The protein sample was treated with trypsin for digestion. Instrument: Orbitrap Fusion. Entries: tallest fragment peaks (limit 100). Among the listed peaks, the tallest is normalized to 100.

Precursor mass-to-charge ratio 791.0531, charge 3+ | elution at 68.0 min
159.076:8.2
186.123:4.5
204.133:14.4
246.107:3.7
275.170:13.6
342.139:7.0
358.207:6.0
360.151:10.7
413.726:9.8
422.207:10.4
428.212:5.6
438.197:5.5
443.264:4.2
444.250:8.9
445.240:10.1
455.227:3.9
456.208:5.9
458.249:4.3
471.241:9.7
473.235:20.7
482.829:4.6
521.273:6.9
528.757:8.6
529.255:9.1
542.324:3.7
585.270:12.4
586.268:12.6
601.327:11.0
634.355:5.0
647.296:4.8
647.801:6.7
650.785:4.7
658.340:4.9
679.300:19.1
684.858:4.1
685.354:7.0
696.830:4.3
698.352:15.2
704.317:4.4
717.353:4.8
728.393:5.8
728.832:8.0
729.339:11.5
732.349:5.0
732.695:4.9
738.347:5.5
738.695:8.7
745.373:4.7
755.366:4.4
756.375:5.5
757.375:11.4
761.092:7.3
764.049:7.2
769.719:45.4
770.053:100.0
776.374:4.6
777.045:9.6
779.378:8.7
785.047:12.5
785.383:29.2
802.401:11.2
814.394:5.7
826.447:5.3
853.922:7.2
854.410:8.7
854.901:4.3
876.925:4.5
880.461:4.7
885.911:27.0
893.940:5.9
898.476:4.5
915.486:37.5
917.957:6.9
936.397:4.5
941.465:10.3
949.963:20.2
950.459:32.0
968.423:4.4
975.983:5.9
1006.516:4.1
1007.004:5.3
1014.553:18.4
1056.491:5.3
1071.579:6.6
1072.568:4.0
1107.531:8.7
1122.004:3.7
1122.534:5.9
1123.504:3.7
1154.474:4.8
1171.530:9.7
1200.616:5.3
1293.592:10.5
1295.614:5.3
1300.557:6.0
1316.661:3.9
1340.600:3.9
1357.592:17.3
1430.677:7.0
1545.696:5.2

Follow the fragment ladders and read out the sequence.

For the precursor at m/z 791.0531 in charge state 3+, the neutral mass is 2370.137 Da.

y-ion series, C-terminus onward, starting at 19.018 (water plus a proton):
y2 204.133: +185.115 = tentatively G + K, order unknown
y3 275.170: +71.037 = A
y4 422.207: +147.037 = M(+15.99)
y5 585.270: +163.063 = Y
y6 698.352: +113.082 = L/I
y7 826.447: +128.095 = K
y8 941.465: +115.018 = D
y9 1056.491: +115.026 = D
y10 1171.530: +115.039 = D
y11 1300.557: +129.027 = E
y12 1357.592: +57.035 = G
The whole peptide (MH+) lies 1013.55 above the last y ion, matching a stretch of undetermined residues

b fragments, read from the N-terminus, starting with one proton (1.007):
b2 159.076: +158.069 = tentatively A + S, or G + T, order unknown
b3 246.107: +87.031 = S
b4 360.151: +114.044 = N
b5 473.235: +113.084 = L/I
b6 601.327: +128.092 = K
b7 658.340: +57.013 = G
b8 745.373: +87.033 = S
b9 802.401: +57.028 = G
b10 915.486: +113.085 = L/I
b11 1014.553: +99.067 = V
b12 1071.579: +57.026 = G
b13 1200.616: +129.037 = E
b15 1430.677: +230.061 = maybe D + D
b16 1545.696: +115.019 = D

Reading, N- to C-terminus: <gap 158.069>SNLKGSGLVGEDDDKLYM[+15.9949]A<gap 185.115> (unresolved stretches are given as masses). Any L could be I.

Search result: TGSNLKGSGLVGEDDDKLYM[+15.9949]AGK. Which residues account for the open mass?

- TG: calculated 158.069, observed 158.069
- GK: calculated 185.116, observed 185.115
Peptide mass: 2370.137 Da (calculated).

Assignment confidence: confident, 99%
Labelled peaks:
159.076 b2
186.123 y2-H2O
204.133 y2
246.107 b3
275.170 y3
342.139 b4-H2O
358.207 y4-CH4SO
360.151 b4
413.726 y7(2+)
422.207 y4
445.240 a5
455.227 b5-H2O
456.208 b5-NH3
458.249 b10(2+)
471.241 y8(2+)
473.235 b5
521.273 y5-CH4SO
528.757 y9(2+)
529.255 y9(2+) M+1
585.270 y5
586.268 y10(2+)
601.327 b6
634.355 y6-CH4SO
647.296 y12-CH4SO(2+)
647.801 y12-CH4SO(2+) M+1
650.785 y11(2+)
658.340 b7
679.300 y12(2+)
696.830 y13-CH4SO(2+)
698.352 y6
728.832 y13(2+)
729.339 y13(2+) M+1
745.373 b8
769.719 parent-CH4SO(3+)
770.053 parent-CH4SO(3+) M+1
776.374 y14-H2O(2+)
785.047 parent-H2O(3+)
785.383 y14(2+)
802.401 b9
826.447 y7
885.911 y17(2+)
893.940 b18(2+)
915.486 b10
917.957 y18-CH4SO(2+)
941.465 y8
949.963 y18(2+)
950.459 y18(2+) M+1
1006.516 y19(2+)
1014.553 b11
1056.491 y9
1071.579 b12
1107.531 y10-CH4SO
1171.530 y10
1200.616 b13
1293.592 y12-CH4SO
1300.557 y11
1357.592 y12
1430.677 b15
1545.696 b16